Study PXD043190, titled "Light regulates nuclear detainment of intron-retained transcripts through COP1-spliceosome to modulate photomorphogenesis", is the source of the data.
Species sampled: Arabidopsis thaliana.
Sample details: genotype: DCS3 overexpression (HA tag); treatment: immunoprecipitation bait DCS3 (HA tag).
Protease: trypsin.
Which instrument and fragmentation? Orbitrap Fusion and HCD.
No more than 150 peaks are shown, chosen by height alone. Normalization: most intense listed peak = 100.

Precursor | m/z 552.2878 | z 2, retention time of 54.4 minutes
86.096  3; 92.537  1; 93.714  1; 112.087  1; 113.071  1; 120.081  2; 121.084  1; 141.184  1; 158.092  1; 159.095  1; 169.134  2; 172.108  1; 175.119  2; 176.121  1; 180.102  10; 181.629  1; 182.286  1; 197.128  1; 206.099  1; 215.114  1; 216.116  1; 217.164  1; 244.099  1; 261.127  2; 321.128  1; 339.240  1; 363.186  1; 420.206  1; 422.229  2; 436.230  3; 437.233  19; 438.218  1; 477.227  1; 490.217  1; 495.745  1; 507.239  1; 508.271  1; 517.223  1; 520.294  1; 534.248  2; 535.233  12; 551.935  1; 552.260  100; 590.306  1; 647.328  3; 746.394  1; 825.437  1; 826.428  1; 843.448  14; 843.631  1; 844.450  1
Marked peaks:
175.119: y1
477.227: y4
590.306: y5
647.328: y6
746.394: y7
843.448: y8
422.229: y8++
495.745: y9++
261.127: b2
158.092: y1-NH3
215.114: y2-NH3
826.428: y8-NH3
197.128: b2-CH4SO
86.096: imm. L/I
112.087: imm. R-NH3
176.121: y1 M+1
216.116: y2-NH3 M+1
844.450: y8 M+1
Proposed peptides:
- IM[+15.9949]PVGINMGR - 0.99
Mods: oxidation on M2
Formula: C46H82N14O13S2
Error: -1.5 ppm
Intensity explained: 17%
From protein: Probable alpha,alpha-trehalose-phosphate synthase [UDP-forming] 7 (TPS7, Q9LMI0)
Measured neutral mass: 1102.561 Da
Order not shown by the fragments: N7-G9